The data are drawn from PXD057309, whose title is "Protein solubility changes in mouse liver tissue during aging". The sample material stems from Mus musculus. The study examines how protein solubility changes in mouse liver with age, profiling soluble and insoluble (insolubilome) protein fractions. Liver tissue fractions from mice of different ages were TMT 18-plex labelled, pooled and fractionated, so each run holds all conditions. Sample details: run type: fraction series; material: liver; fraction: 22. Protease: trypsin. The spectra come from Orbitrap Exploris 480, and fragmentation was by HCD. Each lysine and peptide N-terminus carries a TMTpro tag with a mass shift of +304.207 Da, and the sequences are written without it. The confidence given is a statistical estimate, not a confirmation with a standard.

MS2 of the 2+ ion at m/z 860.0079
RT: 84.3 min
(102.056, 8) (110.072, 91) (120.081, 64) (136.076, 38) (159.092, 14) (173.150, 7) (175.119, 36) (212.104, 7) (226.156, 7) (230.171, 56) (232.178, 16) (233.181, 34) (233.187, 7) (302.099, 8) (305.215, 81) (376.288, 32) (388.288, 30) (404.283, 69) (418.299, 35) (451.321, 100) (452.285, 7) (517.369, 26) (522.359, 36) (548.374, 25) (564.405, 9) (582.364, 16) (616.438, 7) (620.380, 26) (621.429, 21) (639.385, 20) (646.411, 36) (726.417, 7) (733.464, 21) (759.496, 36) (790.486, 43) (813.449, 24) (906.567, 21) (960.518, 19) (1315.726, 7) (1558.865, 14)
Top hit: VLELFSSGMK, confident, 99%
Elemental formula: C66[13C]14H133N13[15N]4O21S; Theoretical neutral mass: 1717.9934 Da; Bond coverage: 9 of 9; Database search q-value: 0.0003; Protein: N-acetyltransferase family 8 member 2 (Nat8f2, Q8CHQ9); Residues: 17-26; Organism: Mus musculus; Neutral mass: 1718.001 Da
Fragment ions: 102.056 (E immonium), 120.081 (F immonium), 305.215 (intact tag), 376.288 (a1), 404.283 (b1), 451.321 (y1), 517.369 (b2), 582.364 (y2), 639.385 (y3), 646.411 (b3), 726.417 (y4), 759.496 (b4), 813.449 (y5), 906.567 (b5), 960.518 (y6), 1315.726 (y9)